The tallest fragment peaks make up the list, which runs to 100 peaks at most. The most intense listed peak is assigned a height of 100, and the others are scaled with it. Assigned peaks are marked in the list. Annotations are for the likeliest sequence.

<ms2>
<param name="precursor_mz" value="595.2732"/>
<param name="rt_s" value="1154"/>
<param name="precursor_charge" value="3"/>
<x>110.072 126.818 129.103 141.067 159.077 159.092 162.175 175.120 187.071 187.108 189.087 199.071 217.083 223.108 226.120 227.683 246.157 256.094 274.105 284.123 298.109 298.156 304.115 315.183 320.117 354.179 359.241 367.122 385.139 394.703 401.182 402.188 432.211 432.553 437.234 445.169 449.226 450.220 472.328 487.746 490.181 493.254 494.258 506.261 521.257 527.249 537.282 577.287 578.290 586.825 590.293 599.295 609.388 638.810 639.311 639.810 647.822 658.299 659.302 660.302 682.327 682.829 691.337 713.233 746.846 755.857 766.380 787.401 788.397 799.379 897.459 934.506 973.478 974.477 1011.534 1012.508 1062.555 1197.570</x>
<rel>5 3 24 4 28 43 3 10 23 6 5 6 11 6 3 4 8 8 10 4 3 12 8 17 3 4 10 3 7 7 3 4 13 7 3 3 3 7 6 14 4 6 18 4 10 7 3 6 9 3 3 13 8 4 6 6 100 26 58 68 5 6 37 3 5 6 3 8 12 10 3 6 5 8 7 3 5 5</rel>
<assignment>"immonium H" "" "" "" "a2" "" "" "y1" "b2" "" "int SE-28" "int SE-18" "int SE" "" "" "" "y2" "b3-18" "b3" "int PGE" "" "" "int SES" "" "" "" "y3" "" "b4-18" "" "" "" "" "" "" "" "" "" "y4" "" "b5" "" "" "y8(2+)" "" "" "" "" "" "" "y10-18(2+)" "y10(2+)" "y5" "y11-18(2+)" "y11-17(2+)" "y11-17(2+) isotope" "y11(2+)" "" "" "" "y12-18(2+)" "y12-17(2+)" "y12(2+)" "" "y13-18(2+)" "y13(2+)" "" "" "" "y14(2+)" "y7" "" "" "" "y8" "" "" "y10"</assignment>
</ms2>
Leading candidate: DASESPGENC(cam)QHLLAR
Reliability: very strong, 99%
Not ruled out: none
Molecular formula: C71H114N24O28S; Calculated mass: 1782.7955 Da; Error: +1.3 ppm; Backbone bonds with an ion: 12 of 15; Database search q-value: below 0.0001; Taxon: Homo sapiens; Order not fixed by the main ion series: D1-A2, G7-E8, C10-Q11

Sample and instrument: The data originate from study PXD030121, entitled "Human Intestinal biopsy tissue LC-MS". The sample comes from Homo sapiens. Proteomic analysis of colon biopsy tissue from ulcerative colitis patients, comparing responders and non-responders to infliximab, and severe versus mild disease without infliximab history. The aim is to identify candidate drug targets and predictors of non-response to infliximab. Sample details: material: colon biopsy tissue; clinical group: severe ulcerative colitis; treatment: none (no infliximab history). For digestion, trypsin was used. Mass spectrometer Orbitrap Exploris 480, fragmentation HCD.